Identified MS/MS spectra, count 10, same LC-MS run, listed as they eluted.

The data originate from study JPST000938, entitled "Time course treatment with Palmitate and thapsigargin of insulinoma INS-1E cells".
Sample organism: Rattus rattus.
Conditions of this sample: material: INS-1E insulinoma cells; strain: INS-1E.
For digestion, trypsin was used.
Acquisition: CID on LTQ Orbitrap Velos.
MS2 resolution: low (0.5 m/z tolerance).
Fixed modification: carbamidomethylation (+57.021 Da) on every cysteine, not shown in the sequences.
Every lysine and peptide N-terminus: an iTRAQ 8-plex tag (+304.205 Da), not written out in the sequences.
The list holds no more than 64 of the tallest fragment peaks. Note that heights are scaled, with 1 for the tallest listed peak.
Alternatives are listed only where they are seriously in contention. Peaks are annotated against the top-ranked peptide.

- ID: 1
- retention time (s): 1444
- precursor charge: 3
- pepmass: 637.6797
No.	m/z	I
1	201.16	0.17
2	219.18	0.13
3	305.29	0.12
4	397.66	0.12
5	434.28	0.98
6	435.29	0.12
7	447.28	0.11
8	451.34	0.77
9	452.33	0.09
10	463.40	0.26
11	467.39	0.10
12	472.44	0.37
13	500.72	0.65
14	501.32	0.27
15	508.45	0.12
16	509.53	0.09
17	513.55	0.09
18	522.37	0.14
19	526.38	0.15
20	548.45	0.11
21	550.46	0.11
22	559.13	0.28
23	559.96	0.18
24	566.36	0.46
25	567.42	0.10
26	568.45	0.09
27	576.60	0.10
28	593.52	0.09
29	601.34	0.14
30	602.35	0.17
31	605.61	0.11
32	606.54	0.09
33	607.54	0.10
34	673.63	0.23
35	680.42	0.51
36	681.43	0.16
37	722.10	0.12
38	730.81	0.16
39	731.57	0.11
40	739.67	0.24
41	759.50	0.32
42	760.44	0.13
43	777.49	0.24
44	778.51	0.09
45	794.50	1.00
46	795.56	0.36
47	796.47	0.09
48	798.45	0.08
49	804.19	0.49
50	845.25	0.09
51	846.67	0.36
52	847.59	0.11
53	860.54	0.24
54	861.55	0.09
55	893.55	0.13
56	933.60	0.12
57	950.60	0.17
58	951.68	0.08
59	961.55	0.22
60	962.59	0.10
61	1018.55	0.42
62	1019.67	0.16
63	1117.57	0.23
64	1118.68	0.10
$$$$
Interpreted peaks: y1 +K 451.34; y2 +D 566.36; y3 +N 680.42; y4 +N 794.50; y5 +V 893.55; y5(2+) 447.28; y6 +G 950.60; y7(2+) +T 526.38; y11(2+) 739.67; b1 +E 434.28; b4 +PVE 759.50; b5 +T 860.54; b6 +T 961.55; b7 +G 1018.55; b8 +V 1117.57; b10(2+) +NN 673.63; b6-18(2+) 472.44; b7-18(2+) 500.72; b8-18(2+) 550.46; b9-18(2+) 607.54; b11-18(2+) 722.10; a3 602.35; b1 iso1 435.29; y1 iso1 452.33; y2 iso1 567.42; y3 iso1 681.43; b4 iso1 760.44; y4 iso1 795.56; b5 iso1 861.55; y6 iso1 951.68; b6 iso1 962.59; b7 iso1 1019.67; b8 iso1 1118.68
Match: EPVETTGVNNDK (99%)
Calculated monoisotopic mass: 1910.0206 Da | Mass error: -1.8 ppm | Cleavages seen: 9 of 11 | Protein match: Anamorsin (Ciapin1, Q5XID1) | Position in protein: 97-108

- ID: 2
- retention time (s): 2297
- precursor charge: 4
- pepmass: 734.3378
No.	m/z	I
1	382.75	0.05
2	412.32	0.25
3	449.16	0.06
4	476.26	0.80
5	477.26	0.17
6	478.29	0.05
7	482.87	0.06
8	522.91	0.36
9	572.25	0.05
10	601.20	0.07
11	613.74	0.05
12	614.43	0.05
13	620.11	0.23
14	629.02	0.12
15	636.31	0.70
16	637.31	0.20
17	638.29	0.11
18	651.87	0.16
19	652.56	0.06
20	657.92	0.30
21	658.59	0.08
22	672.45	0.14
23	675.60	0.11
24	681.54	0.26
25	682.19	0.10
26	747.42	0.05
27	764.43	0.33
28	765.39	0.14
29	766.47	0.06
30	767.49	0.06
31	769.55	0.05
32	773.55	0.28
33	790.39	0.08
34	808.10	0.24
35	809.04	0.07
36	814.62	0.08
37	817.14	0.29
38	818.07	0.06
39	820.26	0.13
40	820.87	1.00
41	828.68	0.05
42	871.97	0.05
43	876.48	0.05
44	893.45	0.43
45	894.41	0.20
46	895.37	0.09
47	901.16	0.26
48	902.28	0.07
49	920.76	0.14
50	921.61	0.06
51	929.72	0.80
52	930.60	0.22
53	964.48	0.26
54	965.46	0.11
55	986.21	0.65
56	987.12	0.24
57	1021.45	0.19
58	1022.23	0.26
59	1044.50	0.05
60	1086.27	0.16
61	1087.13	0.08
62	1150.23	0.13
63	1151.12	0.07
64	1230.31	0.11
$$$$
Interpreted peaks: y4 476.26; y5 +C 636.31; y6 +Q 764.43; y6(2+) 382.75; y7 +E 893.45; y8 +A 964.48; y8(2+) 482.87; y12(2+) 651.87; b4 769.55; b6 +QM(+15.99) 1044.50; b6(2+) 522.91; b8(2+) +PD 629.02; b9(2+) +S 672.45; b11(2+) +SD 773.55; b12(2+) +S 817.14; b14(2+) +PA 901.16; b15(2+) +G 929.72; b16(2+) +L 986.21; b17(2+) +A 1021.45; b18(2+) +E 1086.27; b19(2+) +Q 1150.23; b20(2+) +C 1230.31; y6-17 747.42; y7-17 876.48; b12-18(2+) 808.10; y4 iso1 477.26; y5 iso1 637.31; y6 iso1 765.39; y7 iso1 894.41; y8 iso1 965.46
Match: HLVDQM(+15.99)PDSSDSPAGLAEQCPGM(+15.99)R (99%)
Calculated monoisotopic mass: 2933.3260 Da | Mass error: -1.3 ppm | Cleavages seen: 13 of 23 | Protein match: Cyclin-dependent kinase inhibitor 1B (Cdkn1b, A0ABK0LCD0) | Position in protein: 144-167

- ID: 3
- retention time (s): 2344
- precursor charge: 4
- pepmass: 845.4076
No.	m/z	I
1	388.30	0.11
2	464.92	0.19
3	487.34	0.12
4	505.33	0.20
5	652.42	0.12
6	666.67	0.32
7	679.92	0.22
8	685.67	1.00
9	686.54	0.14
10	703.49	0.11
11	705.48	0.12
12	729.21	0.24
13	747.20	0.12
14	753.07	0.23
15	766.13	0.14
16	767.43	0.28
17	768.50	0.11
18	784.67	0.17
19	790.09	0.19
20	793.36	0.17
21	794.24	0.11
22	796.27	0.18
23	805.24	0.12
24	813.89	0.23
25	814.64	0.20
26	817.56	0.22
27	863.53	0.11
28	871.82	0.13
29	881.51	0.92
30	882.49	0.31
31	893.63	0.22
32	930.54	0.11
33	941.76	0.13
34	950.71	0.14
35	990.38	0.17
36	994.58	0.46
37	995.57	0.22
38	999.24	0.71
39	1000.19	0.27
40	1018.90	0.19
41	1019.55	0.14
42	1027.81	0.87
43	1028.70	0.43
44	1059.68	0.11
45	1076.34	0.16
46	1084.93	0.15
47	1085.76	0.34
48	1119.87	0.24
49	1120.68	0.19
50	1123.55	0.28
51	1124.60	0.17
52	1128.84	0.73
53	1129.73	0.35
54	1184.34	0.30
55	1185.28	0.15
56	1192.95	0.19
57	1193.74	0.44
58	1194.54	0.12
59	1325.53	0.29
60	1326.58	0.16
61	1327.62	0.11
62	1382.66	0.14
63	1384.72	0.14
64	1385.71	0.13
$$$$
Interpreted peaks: y7(2+) 464.92; y15(2+) 893.63; y16(2+) +N 950.71; y17(2+) +P 999.24; y17(3+) 666.67; y18(2+) +G 1027.81; y18(3+) 685.67; y19(2+) +D 1084.93; y20(2+) +S 1128.84; y20(3+) 753.07; y21(2+) +E 1192.95; b2 +TV 505.33; b3 +M(+15.99) 652.42; b4 +D 767.43; b6 +GG 881.51; b7 +L 994.58; b8 +E 1123.55; b11 +SDG 1382.66; b2-18 487.34; b6-18 863.53; b4 iso1 768.50; b6 iso1 882.49; b7 iso1 995.57; b8 iso1 1124.60
Match: TVM(+15.99)DGGLESDGPNVTENGLEDESRPQRR (99%)
Calculated monoisotopic mass: 3377.6060 Da | Mass error: -1.4 ppm | Cleavages seen: 12 of 27

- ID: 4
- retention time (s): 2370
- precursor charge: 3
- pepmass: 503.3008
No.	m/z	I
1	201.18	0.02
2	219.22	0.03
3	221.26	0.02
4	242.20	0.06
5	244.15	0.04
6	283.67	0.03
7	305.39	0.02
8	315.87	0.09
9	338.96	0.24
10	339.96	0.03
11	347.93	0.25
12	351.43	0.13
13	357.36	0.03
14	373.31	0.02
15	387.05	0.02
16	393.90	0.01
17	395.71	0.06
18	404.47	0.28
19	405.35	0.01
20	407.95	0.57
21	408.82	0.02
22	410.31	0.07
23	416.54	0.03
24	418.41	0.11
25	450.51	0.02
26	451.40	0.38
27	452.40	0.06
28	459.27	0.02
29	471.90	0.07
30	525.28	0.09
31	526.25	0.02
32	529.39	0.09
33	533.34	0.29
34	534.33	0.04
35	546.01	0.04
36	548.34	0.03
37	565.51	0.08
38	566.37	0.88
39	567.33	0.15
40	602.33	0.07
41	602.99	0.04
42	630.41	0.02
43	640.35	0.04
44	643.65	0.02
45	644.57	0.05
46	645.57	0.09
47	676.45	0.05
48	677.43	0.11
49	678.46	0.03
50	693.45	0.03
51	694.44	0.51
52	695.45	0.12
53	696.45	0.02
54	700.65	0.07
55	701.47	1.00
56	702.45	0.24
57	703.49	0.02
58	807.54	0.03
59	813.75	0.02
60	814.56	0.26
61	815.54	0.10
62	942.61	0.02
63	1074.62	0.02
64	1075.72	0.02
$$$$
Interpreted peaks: y1 +K 451.40; y2 +D 566.37; y3 +Q 694.44; y3(2+) 347.93; y4 +L 807.54; y4(2+) 404.47; y7(2+) +DPA 546.01; b1 +L 418.41; b2 +D 533.34; b3 +P 630.41; b3(2+) 315.87; b4 +A 701.47; b4(2+) 351.43; b5 +L 814.56; b5(2+) 407.95; b6 +Q 942.61; b6(2+) 471.90; b7(2+) +D 529.39; y2-18 548.34; y3-18 676.45; y3-17 677.43; y1 iso1 452.40; b2 iso1 534.33; y2 iso1 567.33; y3-17 iso1 678.46; y3 iso1 695.45; b4 iso1 702.45; b5 iso1 815.54
Match: LDPALQDK (99%)
Calculated monoisotopic mass: 1506.8867 Da | Mass error: -4.1 ppm | Cleavages seen: 7 of 7 | Protein match: Golgi apparatus protein 1 (Glg1, Q62638) | Position in protein: 623-630

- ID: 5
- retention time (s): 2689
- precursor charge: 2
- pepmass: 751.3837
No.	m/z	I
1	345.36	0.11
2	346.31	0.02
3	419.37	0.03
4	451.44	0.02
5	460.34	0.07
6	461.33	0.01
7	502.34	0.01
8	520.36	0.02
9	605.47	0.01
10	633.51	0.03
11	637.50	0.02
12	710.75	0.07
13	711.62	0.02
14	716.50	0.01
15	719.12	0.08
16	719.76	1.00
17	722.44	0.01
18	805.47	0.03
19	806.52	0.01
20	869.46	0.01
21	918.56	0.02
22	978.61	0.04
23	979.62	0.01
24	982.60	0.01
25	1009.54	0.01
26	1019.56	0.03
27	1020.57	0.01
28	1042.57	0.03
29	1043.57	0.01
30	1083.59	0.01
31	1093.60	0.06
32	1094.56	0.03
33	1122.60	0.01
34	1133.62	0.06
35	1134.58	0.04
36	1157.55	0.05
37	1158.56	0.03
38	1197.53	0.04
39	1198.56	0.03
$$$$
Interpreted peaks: y3 +IGR 345.36; y4 +D 460.34; b1 +N 419.37; b3 +TI 633.51; b6 +M(+15.99)FD 1042.57; b7 +D 1157.55; y4 iso1 461.33; b6 iso1 1043.57; b7 iso1 1158.56
Match: NTIM(+15.99)FDDIGR (90%)
Calculated monoisotopic mass: 1500.7549 Da | Mass error: -1.4 ppm | Cleavages seen: 4 of 9 | Protein match: Ubiquitin-like domain-containing CTD phosphatase 1 (Ublcp1, Q5FWT7) | Position in protein: 247-256

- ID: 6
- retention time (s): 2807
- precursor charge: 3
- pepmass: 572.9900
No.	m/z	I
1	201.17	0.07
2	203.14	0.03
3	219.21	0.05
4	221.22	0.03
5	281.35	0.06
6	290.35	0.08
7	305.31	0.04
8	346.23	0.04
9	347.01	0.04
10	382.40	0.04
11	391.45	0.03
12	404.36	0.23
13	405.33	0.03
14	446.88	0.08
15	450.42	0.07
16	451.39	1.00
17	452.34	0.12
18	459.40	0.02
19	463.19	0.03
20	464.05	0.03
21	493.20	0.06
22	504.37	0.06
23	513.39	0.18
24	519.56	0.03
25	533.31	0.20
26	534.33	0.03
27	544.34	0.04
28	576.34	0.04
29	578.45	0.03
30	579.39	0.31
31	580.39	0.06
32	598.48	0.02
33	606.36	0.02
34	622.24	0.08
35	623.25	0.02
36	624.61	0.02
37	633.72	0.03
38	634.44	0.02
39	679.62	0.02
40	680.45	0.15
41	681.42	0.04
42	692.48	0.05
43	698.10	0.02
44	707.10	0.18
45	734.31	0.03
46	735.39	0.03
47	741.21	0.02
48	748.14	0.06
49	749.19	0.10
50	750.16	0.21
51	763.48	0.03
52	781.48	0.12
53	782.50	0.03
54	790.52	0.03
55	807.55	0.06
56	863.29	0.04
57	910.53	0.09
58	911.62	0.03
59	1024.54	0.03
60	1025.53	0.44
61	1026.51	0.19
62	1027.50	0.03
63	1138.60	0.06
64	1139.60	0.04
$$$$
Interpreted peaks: y1 +K 451.39; y2 +Q 579.39; y3 +L 692.48; y4 +D 807.55; y6(2+) +TE 519.56; b1 +V 404.36; b2 +E 533.31; b3 +F 680.45; b4 +T 781.48; b5 +E 910.53; b6 +D 1025.53; b6(2+) 513.39; b7 +L 1138.60; y4-17 790.52; b4-18 763.48; b1 iso1 405.33; y1 iso1 452.34; b2 iso1 534.33; y2 iso1 580.39; b3 iso1 681.42; b4 iso1 782.50; b5 iso1 911.62; b6 iso1 1026.51; b7 iso1 1139.60
Match: VEFTEDLQK (99%)
Calculated monoisotopic mass: 1715.9555 Da | Mass error: -4.3 ppm | Cleavages seen: 8 of 8 | Protein match: URI1, prefoldin-like chaperone (Uri1, A0ABK0M3M5) | Position in protein: 196-204

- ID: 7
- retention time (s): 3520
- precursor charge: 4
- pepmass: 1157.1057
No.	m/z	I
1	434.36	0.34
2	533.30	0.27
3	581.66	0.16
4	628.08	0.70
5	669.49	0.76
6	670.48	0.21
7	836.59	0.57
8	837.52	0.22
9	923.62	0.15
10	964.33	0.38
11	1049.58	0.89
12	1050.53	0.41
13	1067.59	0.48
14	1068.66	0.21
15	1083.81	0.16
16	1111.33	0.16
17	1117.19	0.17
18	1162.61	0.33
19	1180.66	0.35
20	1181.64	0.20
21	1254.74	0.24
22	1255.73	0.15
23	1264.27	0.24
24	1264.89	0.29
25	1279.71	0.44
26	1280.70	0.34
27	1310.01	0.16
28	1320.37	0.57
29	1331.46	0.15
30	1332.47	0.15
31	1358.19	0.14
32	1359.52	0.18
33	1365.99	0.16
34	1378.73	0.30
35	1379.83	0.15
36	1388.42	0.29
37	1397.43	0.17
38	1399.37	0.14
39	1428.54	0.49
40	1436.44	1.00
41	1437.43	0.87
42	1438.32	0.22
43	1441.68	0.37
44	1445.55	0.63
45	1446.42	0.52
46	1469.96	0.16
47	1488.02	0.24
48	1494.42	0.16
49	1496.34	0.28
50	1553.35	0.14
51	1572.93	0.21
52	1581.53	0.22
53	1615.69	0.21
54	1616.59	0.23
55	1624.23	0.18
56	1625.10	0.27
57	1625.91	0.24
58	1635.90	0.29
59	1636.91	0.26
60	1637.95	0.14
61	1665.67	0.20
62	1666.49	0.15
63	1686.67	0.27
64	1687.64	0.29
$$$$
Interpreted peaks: y6 669.49; y11 1254.74; y11(2+) 628.08; y25(2+) 1445.55; y29(2+) 1624.23; y35(3+) 1264.27; y37(3+) +SD 1331.46; b1 +E 434.36; b2 +V 533.30; b6 923.62; b8 +GS 1067.59; b9 +I 1180.66; b10 +V 1279.71; b11 +V 1378.73; b14 +SGL 1635.90; b26(2+) 1494.42; b29(2+) +LRD 1686.67; b8-18 1049.58; b9-18 1162.61; b22-18(2+) 1264.89; b5 or y21(3+) 836.59; y6 iso1 670.48; b8-18 iso1 1050.53; b8 iso1 1068.66; b9 iso1 1181.64; y11 iso1 1255.73; b10 iso1 1280.70; b11 iso1 1379.83; b14 iso1 1636.91
Match: EVTSDSGSIVVSGLTPGVEYTYTIQVLRDGQERDAPIVNR (90%)
Calculated monoisotopic mass: 4624.3927 Da | Mass error: +0.2 ppm | Cleavages seen: 14 of 39 | Protein match: Fibronectin (Fn1, P04937) | Position in protein: 1129-1168

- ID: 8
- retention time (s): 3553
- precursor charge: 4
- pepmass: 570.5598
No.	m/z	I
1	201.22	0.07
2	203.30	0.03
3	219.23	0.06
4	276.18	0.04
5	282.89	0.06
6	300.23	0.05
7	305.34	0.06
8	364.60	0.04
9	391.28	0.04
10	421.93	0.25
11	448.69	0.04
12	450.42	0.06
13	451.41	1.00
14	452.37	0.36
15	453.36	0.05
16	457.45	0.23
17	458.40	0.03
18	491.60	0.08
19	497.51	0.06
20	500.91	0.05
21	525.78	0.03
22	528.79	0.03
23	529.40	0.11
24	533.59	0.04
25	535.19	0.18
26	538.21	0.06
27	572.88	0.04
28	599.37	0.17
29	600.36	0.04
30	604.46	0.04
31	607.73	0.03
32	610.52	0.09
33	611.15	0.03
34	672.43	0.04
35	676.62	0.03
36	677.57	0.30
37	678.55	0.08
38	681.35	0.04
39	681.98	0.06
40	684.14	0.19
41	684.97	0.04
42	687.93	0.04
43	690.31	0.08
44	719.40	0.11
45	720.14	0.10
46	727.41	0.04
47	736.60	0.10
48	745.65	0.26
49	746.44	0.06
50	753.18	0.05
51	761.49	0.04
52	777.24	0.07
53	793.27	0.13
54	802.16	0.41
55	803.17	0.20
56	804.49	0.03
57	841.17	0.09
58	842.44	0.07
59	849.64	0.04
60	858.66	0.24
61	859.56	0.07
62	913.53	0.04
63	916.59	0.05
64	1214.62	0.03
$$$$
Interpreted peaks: y1 +K 451.41; y2(2+) +L 282.89; y3 +L 677.57; y9(2+) 684.14; y10(2+) +A 719.40; y11(2+) +D 777.24; y12(2+) +Q 841.17; b2 +FM(+15.99) 599.37; b3 +Q 727.41; b4 +D 842.44; b4(2+) 421.93; b5 +A 913.53; b5(2+) 457.45; b8 +SDV 1214.62; b9(2+) +M(+15.99) 681.35; b10(2+) +Q 745.65; b11(2+) +L 802.16; b12(2+) +L 858.66; b10-18(2+) 736.60; b2 iso1 600.36; y3 iso1 678.55
Match: FM(+15.99)QDASDVM(+15.99)QLLLK (99%)
Calculated monoisotopic mass: 2278.2163 Da | Mass error: -2.7 ppm | Cleavages seen: 10 of 13

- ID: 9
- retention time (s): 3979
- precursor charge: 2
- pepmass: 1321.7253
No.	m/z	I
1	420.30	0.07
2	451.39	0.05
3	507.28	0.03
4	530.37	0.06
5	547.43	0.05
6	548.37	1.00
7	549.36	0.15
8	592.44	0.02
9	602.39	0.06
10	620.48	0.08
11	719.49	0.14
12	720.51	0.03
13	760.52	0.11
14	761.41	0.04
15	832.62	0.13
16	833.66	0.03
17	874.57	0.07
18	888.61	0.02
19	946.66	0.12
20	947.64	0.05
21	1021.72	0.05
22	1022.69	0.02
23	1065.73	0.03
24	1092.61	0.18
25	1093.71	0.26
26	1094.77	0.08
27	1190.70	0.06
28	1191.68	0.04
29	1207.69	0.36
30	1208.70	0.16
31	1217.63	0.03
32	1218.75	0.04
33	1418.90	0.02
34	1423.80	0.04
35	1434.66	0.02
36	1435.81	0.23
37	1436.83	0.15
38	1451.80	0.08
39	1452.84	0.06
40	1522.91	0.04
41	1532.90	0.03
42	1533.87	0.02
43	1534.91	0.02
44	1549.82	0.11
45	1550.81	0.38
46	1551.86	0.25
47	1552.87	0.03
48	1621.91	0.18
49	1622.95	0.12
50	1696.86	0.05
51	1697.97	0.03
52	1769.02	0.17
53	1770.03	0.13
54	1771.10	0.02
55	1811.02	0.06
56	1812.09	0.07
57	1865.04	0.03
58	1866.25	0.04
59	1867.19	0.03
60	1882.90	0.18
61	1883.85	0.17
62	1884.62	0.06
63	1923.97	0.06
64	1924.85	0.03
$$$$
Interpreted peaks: y1 +K 451.39; y2 +P 548.37; y4 +PD 760.52; y5 +N 874.57; y6 +F 1021.72; y7 +A 1092.61; y8 +V 1191.68; y10 +PF 1435.81; y11 +N 1549.82; y12 +F 1696.86; y13 +N 1811.02; y14 +L 1923.97; b1 +D 420.30; b2 +S 507.28; b3 +I 620.48; b4 +V 719.49; b5 +L 832.62; b6 +N 946.66; b7 +F 1093.71; b8 +N 1207.69; b10 +PF 1451.80; b11 +V 1550.81; b12 +A 1621.91; b13 +F 1769.02; b14 +N 1882.90; y2-18 530.37; y10-17 1418.90; b3-18 602.39; b8-17 1190.70; b14-18 1865.04; a3 592.44; a7 1065.73; a10 1423.80; a11 1522.91; y2 iso1 549.36; b4 iso1 720.51; y4 iso1 761.41; b5 iso1 833.66; b6 iso1 947.64; y6 iso1 1022.69; b7 iso1 1094.77; b8 iso1 1208.70; y10 iso1 1436.83; b10 iso1 1452.84; b11 iso1 1551.86; b12 iso1 1622.95; y12 iso1 1697.97; b13 iso1 1770.03; y13 iso1 1812.09; b14 iso1 1883.85; y14 iso1 1924.85
Match: DSIVLNFNPFVAFNPDPK (99%)
Calculated monoisotopic mass: 2641.4365 Da | Mass error: -0.2 ppm | Cleavages seen: 15 of 17 | Protein match: Carnitine O-palmitoyltransferase 2, mitochondrial (Cpt2, A6JYT6) | Position in protein: 125-142

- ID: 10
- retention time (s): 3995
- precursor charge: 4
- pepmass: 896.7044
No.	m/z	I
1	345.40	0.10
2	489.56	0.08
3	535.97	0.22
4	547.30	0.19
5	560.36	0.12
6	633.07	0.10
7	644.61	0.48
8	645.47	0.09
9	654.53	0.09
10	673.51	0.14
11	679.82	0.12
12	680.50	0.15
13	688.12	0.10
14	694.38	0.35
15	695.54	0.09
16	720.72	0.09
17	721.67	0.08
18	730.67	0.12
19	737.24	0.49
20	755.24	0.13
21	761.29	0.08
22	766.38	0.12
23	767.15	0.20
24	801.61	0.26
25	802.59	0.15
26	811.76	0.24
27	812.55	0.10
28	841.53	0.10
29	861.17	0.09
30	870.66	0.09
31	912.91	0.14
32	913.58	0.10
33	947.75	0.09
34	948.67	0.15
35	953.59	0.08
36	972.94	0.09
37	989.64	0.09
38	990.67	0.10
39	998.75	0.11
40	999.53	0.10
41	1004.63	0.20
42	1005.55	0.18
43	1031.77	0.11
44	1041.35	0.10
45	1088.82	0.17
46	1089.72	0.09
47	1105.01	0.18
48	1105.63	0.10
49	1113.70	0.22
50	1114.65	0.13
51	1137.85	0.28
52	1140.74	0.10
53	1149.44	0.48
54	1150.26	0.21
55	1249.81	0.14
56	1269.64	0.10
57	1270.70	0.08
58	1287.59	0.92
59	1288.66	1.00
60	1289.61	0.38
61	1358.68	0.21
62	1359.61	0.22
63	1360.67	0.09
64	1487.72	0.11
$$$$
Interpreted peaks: y3 +GIR 345.40; y5 +SD 547.30; y6 +F 694.38; y7 +F 841.53; y8 +Y 1004.63; y11 +PGE 1287.59; y11(2+) 644.61; y12 +A 1358.68; y12(2+) 679.82; y13 +E 1487.72; y18(2+) 972.94; b2 +AL 489.56; b3 +A 560.36; b4 +L 673.51; b5 +G 730.67; b6 +A 801.61; b8 +ST 989.64; b9 +V 1088.82; b16(2+) 912.91; b18(2+) +AT 998.75; b20(2+) +TE 1113.70; b21(2+) +A 1149.44; y11-18 1269.64; b7-18 870.66; y6 iso1 695.54; b6 iso1 802.59; b9 iso1 1089.72; y12 iso1 1359.61
Match: ALALGASTVM(+15.99)M(+15.99)GSLLAATTEAPGEYFFSDGIR (99%)
Calculated monoisotopic mass: 3582.7893 Da | Mass error: -0.2 ppm | Cleavages seen: 18 of 31 | Protein match: Inosine-5'-monophosphate dehydrogenase 2 (Impdh2, E9PU28) | Position in protein: 376-407